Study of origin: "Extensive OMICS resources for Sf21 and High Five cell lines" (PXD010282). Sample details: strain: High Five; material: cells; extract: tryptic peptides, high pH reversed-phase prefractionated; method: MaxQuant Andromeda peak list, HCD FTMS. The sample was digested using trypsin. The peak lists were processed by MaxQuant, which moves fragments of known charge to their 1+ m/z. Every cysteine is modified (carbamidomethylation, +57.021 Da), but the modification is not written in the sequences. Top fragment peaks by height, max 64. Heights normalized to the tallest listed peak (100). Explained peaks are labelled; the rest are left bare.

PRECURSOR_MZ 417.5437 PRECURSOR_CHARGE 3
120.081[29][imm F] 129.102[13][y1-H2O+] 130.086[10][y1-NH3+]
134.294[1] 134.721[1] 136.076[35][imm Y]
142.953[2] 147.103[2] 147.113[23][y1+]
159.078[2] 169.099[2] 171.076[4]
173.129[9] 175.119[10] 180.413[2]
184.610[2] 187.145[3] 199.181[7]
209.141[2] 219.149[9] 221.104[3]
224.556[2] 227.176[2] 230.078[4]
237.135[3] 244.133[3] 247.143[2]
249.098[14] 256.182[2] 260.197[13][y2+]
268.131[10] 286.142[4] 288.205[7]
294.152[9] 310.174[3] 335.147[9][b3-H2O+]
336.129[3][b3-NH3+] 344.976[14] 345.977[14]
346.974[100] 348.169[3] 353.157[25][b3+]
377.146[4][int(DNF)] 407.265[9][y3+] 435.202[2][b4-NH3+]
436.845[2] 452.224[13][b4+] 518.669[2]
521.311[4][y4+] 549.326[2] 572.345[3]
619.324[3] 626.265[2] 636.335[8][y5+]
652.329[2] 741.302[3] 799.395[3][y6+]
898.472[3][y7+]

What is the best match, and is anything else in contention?
SQHVYDNFLK
ID confidence: 99%

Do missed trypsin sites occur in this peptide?
No missed cleavages.

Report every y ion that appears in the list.
y1, y2, y3, y4, y5, y6 and y7.